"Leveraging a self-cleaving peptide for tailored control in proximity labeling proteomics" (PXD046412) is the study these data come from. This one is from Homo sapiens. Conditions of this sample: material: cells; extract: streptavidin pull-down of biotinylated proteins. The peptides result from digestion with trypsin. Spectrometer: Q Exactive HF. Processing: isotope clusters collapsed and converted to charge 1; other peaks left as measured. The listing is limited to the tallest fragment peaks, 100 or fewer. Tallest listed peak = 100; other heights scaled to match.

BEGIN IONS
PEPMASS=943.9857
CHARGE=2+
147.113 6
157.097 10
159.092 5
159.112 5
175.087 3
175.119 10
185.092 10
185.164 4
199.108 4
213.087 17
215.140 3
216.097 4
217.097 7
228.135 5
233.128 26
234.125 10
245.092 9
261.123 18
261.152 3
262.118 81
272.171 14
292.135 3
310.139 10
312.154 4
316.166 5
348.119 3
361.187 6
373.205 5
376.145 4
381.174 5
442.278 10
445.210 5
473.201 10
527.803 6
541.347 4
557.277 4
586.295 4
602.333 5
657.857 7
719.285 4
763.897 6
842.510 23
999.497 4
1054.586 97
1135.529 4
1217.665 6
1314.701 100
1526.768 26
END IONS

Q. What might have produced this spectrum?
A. FNVPDPYPDSTLVGLPR (99%)

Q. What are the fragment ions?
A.
157.097  int. VG
175.119  y1
185.092  int. PD-CO
213.087  int. PD
215.140  int. TL
233.128  int. PY-CO
234.125  a2
245.092  b2-NH3
261.123  int. PY
262.118  b2
272.171  y2
310.139  int. PDP
312.154  int. VPD
361.187  b3
442.278  y4
473.201  int. PDPY
527.803  y10^2+
541.347  y5
657.857  y12^2+
763.897  y14^2+
842.510  y8
1054.586  y10
1217.665  y11
1314.701  y12
1526.768  y14

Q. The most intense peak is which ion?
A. The peak at m/z 1314.701 is the ion y12, which here means the last 12 residues (PYPDSTLVGLPR), charge 1+.